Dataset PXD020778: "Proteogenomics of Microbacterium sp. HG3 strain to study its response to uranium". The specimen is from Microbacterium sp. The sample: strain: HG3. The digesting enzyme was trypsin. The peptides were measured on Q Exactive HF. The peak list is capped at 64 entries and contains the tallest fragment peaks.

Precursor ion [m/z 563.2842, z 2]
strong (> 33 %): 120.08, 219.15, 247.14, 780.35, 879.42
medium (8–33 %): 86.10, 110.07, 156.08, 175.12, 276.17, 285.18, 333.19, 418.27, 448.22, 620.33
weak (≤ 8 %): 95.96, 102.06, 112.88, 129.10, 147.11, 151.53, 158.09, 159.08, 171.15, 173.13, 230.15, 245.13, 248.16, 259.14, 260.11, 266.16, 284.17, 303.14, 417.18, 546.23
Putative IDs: {"FVVC[Carbamidomethyl]SDGLTK": 0.99}
PTMs: carbamidomethylation on C4 | Molecular formula: C49H80N12O16S | Calculated monoisotopic mass: 1124.5536 Da | Explained intensity: 68% | Measured neutral mass: 1124.554 Da | Order not shown by the fragments: F1-V2, S5-D6, G7-L8
Peak identities:
* 147.11 = y1
* 248.16 = y2
* 418.27 = y4
* 620.33 = y6
* 780.35 = y7
* 879.42 = y8
* 247.14 = b2
* 129.10 = y1-H2O
* 230.15 = y2-H2O
* 219.15 = a2
* 260.11 = int(VC[Carbamidomethyl])
* 86.10 = imm(L/I)
* 120.08 = imm(F)